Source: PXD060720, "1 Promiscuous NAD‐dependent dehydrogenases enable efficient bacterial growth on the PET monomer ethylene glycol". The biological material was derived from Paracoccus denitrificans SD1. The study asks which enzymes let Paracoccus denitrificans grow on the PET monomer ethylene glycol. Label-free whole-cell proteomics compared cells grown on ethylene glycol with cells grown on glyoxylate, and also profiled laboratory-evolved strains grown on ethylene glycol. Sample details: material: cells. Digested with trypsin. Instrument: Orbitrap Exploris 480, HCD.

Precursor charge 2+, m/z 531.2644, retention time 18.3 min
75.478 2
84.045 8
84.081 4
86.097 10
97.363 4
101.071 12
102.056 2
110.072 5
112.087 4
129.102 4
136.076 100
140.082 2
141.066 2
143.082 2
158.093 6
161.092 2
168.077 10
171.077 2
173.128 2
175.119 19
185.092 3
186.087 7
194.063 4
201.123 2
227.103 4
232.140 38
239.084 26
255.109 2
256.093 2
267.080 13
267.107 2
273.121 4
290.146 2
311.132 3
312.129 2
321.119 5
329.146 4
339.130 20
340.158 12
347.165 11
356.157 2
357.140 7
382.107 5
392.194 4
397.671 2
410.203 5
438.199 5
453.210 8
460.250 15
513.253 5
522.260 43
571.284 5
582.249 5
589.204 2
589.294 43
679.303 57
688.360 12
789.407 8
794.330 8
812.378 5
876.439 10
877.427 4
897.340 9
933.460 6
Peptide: QGSTVEIDGR (0.99)
Calculated mass: 1060.5149 Da
Protein match: propionyl-CoA carboxylase (Pden_3684, A1B8A7)
Protein positions: 538-547
Organism: Paracoccus denitrificans
Neutral mass: 1060.514 Da
Fragment assignments: 84.045 -> E-18 immonium; 86.097 -> L/I immonium; 101.071 -> a1; 102.056 -> E immonium; 112.087 -> R-17 immonium; 158.093 -> a2; 168.077 -> b2-18; 173.128 -> int TV-28; 175.119 -> y1; 186.087 -> b2; 201.123 -> int TV; 232.140 -> y2; 255.109 -> b3-18; 256.093 -> b3-17; 273.121 -> b3; 347.165 -> y3; 356.157 -> b4-18; 357.140 -> b4-17; 460.250 -> y4; 522.260 -> parent-18^2+; 571.284 -> y5-18; 589.294 -> y5; 688.360 -> y6; 789.407 -> y7; 812.378 -> b8-18; 876.439 -> y8; 933.460 -> y9